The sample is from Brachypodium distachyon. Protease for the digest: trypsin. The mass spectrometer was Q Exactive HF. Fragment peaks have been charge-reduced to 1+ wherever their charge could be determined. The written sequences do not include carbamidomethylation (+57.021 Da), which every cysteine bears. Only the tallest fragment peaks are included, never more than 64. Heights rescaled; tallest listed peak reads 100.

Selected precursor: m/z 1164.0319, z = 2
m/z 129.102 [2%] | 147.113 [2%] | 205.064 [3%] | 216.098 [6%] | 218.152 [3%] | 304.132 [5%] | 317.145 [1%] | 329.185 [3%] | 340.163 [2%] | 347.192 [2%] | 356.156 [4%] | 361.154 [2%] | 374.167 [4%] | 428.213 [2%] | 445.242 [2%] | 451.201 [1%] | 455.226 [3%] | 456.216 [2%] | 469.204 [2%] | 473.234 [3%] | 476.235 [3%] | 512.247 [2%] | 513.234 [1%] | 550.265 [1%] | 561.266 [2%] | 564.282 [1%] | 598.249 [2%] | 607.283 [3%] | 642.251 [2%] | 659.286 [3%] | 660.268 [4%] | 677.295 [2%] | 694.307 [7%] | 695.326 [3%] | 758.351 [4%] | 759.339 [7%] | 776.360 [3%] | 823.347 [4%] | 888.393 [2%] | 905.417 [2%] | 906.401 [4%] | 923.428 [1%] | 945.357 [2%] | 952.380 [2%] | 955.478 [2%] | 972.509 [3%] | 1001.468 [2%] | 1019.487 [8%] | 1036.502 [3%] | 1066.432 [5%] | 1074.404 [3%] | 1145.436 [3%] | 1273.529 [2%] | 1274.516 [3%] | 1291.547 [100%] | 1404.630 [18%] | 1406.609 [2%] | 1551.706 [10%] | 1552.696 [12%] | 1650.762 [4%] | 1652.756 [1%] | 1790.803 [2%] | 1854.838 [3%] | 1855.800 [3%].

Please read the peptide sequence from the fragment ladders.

Converting the precursor at m/z 1164.0319 (2+) to neutral mass gives 2326.049 Da.

y series, read from the C-terminus, starting from water plus a proton (19.018):
y1 147.113: +128.095 = K
y2 218.152: +71.039 = A
y3 347.192: +129.040 = E
y4 476.235: +129.043 = E
y5 607.283: +131.048 = M
y6 694.307: +87.024 = S
y7 823.347: +129.040 = E
y8 952.380: +129.033 = E
y9 1066.432: +114.052 = N
y11 1291.547: +225.115 = tentatively P + Q, order unknown
y12 1404.630: +113.083 = L/I
y13 1551.706: +147.076 = F
y14 1650.762: +99.056 = V
y16 1854.838: +204.076 = tentatively F + G, or G + M(+15.99), order unknown
From the last y ion up to MH+: 472.22 = residues left unassigned

Reading the b ions from the N-terminus, with a proton (1.007) as the start:
b2 216.098: +215.091 = tentatively N + T, or Q + S, order unknown
b3 317.145: +101.047 = T
b4 374.167: +57.022 = G
b5 473.234: +99.067 = V
b7 677.295: +204.061 = tentatively G + M(+15.99), order unknown
b8 776.360: +99.065 = V
b9 923.428: +147.068 = F
b10 1036.502: +113.074 = L/I

Combined: [gap 215.091]TGV[gap 204.061]VFL[gap 225.115]NEESMEEAK. These steps give only the mass of each gap. Read L as L or I.

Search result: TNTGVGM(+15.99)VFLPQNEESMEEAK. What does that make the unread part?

215.091: TN, 215.091 by calculation
204.061: GM(+15.99), 204.057 by calculation
225.115: PQ, 225.111 by calculation
Calculated mass 2326.046 Da; observed 2326.049 Da.

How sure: 99%
Fragment annotation: 147.113 (y1) | 218.152 (y2) | 347.192 (y3) | 476.235 (y4) | 607.283 (y5) | 694.307 (y6) | 823.347 (y7) | 952.380 (y8) | 1066.432 (y9) | 1291.547 (y11) | 1404.630 (y12) | 1551.706 (y13) | 1650.762 (y14) | 1854.838 (y16) | 216.098 (b2) | 317.145 (b3) | 374.167 (b4) | 473.234 (b5) | 677.295 (b7) | 776.360 (b8) | 923.428 (b9) | 1036.502 (b10) | 129.102 (y1-H2O) | 329.185 (y3-H2O) | 1273.529 (y11-H2O) | 1274.516 (y11-NH3) | 356.156 (b4-H2O) | 455.226 (b5-H2O) | 512.247 (b6-H2O) | 513.234 (b6-NH3) | 659.286 (b7-H2O) | 660.268 (b7-NH3) | 758.351 (b8-H2O) | 759.339 (b8-NH3) | 905.417 (b9-H2O) | 906.401 (b9-NH3) | 972.509 (b10-CH4SO) | 1019.487 (b10-NH3) | 445.242 (a5) | 205.064 (int(GM(+15.99))) | 304.132 (int(VGM(+15.99))) | 340.163 (int(PQN)) | 361.154 (int(GVGM(+15.99))) | 451.201 (int(GM(+15.99)VF)) | 469.204 (int(PQNE)) | 598.249 (int(PQNEE))